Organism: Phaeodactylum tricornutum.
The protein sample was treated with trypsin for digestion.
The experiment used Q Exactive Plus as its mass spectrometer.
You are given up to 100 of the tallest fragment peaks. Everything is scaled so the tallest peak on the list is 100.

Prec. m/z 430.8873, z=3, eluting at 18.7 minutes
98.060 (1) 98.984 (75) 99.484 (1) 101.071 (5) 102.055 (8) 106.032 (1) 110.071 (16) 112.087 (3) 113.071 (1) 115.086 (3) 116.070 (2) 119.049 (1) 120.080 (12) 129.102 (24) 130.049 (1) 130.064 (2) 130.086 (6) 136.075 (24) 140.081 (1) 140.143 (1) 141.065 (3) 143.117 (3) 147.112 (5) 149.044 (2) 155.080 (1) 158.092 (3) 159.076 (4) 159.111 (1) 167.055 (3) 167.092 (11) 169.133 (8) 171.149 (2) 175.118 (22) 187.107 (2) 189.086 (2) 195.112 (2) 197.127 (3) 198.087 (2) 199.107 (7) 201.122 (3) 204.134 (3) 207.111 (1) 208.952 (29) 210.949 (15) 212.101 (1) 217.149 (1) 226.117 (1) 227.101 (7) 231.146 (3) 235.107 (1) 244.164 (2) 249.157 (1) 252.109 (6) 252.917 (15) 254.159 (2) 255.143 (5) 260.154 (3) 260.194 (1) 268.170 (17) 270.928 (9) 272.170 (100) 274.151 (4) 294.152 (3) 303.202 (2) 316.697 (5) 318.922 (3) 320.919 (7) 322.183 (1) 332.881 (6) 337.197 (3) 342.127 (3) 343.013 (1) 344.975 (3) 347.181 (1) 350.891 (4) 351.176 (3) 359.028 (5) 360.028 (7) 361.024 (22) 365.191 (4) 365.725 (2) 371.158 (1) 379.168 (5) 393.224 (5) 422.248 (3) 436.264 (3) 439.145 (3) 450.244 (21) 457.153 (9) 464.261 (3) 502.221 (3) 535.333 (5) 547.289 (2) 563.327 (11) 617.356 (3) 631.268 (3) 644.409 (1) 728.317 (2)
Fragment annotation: {"102.055": "imm E", "110.071": "imm H", "112.087": "imm R-NH3", "129.102": "a1", "158.092": "y1-NH3", "175.118": "y1", "254.159": "y2-H2O", "255.143": "y2-NH3", "272.170": "y2", "294.152": "internal VHG", "342.127": "internal PED", "393.224": "b3", "422.248": "a4", "450.244": "b4", "457.153": "internal PEDD", "502.221": "y4", "535.333": "a5", "563.327": "b5", "631.268": "y5", "728.317": "y6"}
Candidate sequences:
1. (cam)-VVHGIPEDDPR: 0.45
2. VVH(cam)GIPEDDPR: 0.25
The peaks do not settle the modification site.
Measured neutral mass: 1289.640 Da